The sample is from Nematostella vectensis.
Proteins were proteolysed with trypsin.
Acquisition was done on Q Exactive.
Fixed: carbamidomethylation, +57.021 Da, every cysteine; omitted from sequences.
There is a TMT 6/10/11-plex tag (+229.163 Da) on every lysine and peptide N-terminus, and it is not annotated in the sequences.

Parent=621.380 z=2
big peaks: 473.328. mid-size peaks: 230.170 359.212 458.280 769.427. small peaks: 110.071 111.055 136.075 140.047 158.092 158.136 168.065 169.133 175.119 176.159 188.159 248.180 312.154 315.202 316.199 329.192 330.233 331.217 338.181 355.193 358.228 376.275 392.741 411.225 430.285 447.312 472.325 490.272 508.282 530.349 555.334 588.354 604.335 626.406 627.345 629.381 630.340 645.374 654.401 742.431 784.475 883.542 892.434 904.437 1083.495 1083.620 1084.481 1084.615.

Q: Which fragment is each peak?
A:
ion	m/z
intact tag	230.170
internal PVD	312.154
a1	331.217
b1	359.212
y1	376.275
y5++	392.741
internal VPVD	411.225
a2	430.285
b2	458.280
y2	473.328
b3	555.334
y3	588.354
a4	626.406
b4	654.401
b5	769.427
y5	784.475
y6	883.542

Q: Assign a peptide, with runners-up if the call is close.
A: EVPVDPK (0.99)

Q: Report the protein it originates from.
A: Endothelin-converting enzyme 1 (NEMVEDRAFT_v1g157697, A7REV1), residues 471 to 477.